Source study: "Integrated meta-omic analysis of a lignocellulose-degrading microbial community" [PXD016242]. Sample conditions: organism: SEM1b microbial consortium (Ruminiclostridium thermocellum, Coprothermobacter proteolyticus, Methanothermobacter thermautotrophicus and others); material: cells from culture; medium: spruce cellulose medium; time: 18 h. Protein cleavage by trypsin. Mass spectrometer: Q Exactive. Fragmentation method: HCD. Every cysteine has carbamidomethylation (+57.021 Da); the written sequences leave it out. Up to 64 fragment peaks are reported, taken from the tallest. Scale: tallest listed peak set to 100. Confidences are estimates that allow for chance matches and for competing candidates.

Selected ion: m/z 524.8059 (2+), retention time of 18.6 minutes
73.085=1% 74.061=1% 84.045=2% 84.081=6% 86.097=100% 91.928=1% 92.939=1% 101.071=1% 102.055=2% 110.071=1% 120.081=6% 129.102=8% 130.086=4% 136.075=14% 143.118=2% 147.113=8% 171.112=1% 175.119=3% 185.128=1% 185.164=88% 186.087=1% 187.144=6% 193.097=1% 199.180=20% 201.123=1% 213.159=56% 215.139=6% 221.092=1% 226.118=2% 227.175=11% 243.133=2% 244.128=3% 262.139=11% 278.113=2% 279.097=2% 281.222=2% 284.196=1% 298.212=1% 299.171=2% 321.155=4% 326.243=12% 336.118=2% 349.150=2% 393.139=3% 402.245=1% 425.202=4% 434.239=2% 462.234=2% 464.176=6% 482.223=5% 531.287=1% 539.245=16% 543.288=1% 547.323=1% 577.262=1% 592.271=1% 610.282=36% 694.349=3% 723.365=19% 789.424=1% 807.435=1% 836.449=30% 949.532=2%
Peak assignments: 147.113 y1; 262.139 y2; 425.202 y3; 482.223 y4; 539.245 y5; 610.282 y6; 723.365 y7; 836.449 y8; 949.532 y9; 213.159 b2; 326.243 b3; 129.102 y1-H2O; 130.086 y1-NH3; 244.128 y2-H2O; 592.271 y6-H2O; 185.164 a2; 185.128 internal-IA; 186.087 internal-AGG; 193.097 internal-GY-CO; 199.180 internal-IL-CO; 221.092 internal-GY; 227.175 internal-IL; 278.113 internal-GGY; 279.097 internal-YD; 298.212 internal-LIA; 299.171 internal-IAGG; 336.118 internal-GYD; 349.150 internal-AGGY; 393.139 internal-GGYD; 84.081 immonium K-NH3; 86.097 immonium L/I; 136.075 immonium Y
Proposed sequence: VILIAGGYDK
Certainty: secure
Alternative assignments: none close
Chemical formula: C49H81N11O14 | Share of listed intensity explained: 88% | Cleavages seen: 9 of 9 | Measured neutral mass: 1047.597 Da
Further peaks fit a co-eluting peptide: ELIYEINR, charge 2, m/z 525.29; its peaks: 175.119 y1; 243.133 b2; 402.245 y3; 531.287 y4; 694.349 y5; 807.435 y6